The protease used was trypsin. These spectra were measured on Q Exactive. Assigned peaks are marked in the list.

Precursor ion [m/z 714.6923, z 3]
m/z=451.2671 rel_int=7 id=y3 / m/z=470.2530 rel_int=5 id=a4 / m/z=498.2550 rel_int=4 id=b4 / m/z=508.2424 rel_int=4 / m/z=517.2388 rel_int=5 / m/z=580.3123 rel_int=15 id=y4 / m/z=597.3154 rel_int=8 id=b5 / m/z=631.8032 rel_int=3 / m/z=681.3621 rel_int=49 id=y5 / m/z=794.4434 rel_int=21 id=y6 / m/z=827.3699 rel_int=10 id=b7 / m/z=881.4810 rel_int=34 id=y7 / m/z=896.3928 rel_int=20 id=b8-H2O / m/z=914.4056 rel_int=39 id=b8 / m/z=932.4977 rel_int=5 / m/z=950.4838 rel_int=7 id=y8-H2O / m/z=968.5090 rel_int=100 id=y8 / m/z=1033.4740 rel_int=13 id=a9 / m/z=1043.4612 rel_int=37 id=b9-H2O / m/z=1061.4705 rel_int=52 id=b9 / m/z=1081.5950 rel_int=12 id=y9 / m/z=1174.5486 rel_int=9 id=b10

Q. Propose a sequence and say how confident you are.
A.
- FVNHVDDSFISSLTELYR [99%]

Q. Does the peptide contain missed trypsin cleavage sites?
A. No site was missed.

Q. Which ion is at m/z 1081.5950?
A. The annotation at m/z 1081.5950 is y9, which stands for the last 9 residues (ISSLTELYR), charge 1+.